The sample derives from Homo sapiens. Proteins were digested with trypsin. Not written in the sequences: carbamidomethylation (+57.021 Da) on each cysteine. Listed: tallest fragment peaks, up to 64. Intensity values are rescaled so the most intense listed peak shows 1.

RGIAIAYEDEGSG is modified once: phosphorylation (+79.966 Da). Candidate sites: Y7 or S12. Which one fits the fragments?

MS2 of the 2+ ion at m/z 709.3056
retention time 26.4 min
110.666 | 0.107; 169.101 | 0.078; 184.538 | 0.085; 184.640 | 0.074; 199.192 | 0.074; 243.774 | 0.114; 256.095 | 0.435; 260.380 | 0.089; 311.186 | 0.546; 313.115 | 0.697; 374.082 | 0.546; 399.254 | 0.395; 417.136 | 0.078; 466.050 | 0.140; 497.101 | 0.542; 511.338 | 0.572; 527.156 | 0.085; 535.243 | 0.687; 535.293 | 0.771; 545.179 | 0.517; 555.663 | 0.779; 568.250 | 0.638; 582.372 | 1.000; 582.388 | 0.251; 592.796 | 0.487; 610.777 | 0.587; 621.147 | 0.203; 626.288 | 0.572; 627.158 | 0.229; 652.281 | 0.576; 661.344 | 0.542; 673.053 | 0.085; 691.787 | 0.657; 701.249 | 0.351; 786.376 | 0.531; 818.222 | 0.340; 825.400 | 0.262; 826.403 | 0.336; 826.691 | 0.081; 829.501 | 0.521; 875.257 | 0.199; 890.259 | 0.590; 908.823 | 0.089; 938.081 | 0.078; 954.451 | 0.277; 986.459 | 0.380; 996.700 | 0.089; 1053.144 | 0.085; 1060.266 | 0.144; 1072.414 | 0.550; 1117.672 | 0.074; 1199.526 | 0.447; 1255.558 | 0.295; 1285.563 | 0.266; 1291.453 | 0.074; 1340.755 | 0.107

b9++ at 535.243, b8 at 954.451 and b11 at 1255.558 can be explained by Y7 but not by S12. The modified residue is Y7: RGIAIAY(ph)EDEGSG.

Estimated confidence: very high
Marked peaks: b5 511.338 | b6 582.372 | b7 825.400 | b8 954.451 | b9++ 535.243 | b11 1255.558 | y7-H2O 818.222